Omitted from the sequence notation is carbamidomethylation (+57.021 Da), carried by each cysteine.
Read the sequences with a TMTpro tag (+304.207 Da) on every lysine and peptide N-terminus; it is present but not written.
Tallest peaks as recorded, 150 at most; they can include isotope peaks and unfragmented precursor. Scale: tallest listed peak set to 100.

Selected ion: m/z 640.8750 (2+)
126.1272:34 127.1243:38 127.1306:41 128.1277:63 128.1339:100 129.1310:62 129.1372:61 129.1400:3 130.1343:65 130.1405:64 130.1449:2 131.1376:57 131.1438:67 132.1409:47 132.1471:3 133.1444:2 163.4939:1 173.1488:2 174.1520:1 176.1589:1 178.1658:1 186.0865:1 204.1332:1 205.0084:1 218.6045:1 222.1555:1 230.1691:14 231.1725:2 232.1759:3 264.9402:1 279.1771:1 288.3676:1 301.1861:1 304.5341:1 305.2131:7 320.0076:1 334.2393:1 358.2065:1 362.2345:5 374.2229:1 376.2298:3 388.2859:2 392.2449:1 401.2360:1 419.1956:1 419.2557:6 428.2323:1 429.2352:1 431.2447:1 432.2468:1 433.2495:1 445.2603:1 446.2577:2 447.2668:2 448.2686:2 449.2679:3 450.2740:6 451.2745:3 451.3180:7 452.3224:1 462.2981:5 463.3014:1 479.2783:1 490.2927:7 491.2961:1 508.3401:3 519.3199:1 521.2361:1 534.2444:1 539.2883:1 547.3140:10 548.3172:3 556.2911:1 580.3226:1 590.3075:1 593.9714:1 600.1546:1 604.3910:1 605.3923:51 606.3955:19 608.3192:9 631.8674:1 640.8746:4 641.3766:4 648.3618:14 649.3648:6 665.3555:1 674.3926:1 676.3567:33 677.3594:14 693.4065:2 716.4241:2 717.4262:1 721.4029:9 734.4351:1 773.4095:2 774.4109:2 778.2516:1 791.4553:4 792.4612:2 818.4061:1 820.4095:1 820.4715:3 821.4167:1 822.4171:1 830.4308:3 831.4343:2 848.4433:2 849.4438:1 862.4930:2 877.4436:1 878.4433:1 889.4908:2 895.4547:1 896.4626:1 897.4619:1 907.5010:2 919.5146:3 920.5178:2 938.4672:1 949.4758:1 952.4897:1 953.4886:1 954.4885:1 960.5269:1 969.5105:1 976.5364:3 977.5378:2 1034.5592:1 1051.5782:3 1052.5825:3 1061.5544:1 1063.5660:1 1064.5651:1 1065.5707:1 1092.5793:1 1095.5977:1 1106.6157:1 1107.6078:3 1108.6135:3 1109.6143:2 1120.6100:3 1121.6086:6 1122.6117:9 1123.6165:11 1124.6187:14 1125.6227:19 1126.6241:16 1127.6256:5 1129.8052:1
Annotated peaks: 126.13 tag reporter, 127.12 tag reporter, 127.13 tag reporter, 128.13 tag reporter, 128.13 tag reporter, 129.13 tag reporter, 129.14 tag reporter, 129.14 tag reporter, 130.13 tag reporter, 130.14 tag reporter, 130.14 tag reporter, 131.14 tag reporter, 131.14 tag reporter, 132.14 tag reporter, 132.15 tag reporter, 133.14 tag reporter, 186.09 int(GAG), 305.21 cleaved tag, 334.24 a1, 362.23 b1, 419.26 b2, 451.32 y1, 452.32 y1 13C, 462.30 a3, 463.30 a3 13C, 490.29 b3, 491.30 b3 13C, 508.34 y2, 519.32 a4, 547.31 b4, 548.32 b4 13C, 605.39 y3, 606.40 y3 13C, 631.87 p-H2O^2, 640.87 p^2, 641.38 p^2 13C, 648.36 a5, 649.36 a5 13C, 676.36 b5, 677.36 b5 13C, 716.42 y4-H2O, 717.43 y4-H2O 13C, 734.44 y4, 773.41 b6, 774.41 b6 13C, 791.46 y5, 792.46 y5 13C, 830.43 b7, 831.43 b7 13C, 862.49 y6, 919.51 y7, 920.52 y7 13C
Top hit: GGAGEPGK (almost certain)
Calculated monoisotopic mass: 1279.7381 Da
Precursor neutral mass: 1279.735 Da

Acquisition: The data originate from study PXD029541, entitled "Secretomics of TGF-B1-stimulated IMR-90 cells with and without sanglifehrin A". The biological material was derived from Homo sapiens. Experimental condition: strain: IMR-90; material: lung fibroblast culture supernatant (secretome); method: TMT multiplexed, Orbitrap Fusion Lumos; extract: tryptic peptides. enzyme=trypsin.